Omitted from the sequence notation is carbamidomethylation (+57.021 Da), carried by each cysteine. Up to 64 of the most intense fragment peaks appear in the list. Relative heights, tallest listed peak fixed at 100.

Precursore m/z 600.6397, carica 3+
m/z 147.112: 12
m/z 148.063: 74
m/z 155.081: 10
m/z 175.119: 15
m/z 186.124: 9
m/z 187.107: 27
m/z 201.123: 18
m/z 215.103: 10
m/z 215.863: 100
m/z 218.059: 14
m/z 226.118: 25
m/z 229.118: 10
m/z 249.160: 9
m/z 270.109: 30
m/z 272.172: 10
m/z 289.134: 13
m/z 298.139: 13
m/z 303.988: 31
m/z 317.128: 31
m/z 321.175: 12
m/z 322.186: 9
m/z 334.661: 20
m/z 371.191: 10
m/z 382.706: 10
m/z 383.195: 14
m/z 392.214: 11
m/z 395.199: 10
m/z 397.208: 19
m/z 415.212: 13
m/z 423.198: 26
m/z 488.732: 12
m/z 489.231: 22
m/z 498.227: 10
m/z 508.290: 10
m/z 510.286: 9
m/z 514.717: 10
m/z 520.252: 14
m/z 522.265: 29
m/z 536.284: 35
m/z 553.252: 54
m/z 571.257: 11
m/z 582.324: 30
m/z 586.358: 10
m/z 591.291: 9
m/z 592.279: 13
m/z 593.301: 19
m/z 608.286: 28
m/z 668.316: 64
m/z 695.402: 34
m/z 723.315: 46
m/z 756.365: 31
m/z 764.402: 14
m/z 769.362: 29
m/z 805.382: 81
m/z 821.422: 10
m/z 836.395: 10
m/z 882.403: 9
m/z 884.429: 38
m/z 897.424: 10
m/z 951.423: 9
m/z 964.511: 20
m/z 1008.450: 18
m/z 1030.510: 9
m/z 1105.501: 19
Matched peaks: y1 = 147.11 | b2 = 186.12 | y2-NH3 = 187.11 | internal PGD = 270.11 | internal PEA = 298.14 | y4 = 392.21 | b4-NH3 = 395.20 | internal PEAV = 397.21 | y11++ = 553.25 | b6 = 582.32 | y6 = 608.29 | b7 = 695.40 | y7 = 723.32 | y8 = 836.40 | y9 = 951.42 | b10 = 964.51 | y10 = 1008.45 | y11 = 1105.50
Putative IDs: {"GKPEAVLPGDIDSESTGK": "99%"}
PTMs: none | Molecular formula: C76H126N20O30 | Theoretical neutral mass: 1798.8949 Da | Matched intensity: 29% | Cleavages seen: 10 of 17 | Species: Bos taurus
Apparently also in the isolation window: CGVQSFYSPR, 2+, precursor 600.78. Ions: y1 = 175.12 | b2 = 218.06 | y2 = 272.17 | b3 = 317.13 | y4 = 522.27 | y6 = 756.37 | y7 = 884.43

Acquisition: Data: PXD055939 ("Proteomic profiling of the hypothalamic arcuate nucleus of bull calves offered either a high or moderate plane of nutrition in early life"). Source organism: Bos taurus. Experimental condition: material: hypothalamic arcuate nucleus. The peptides come from proteins digested with trypsin. Setup: Q Exactive HF, HCD.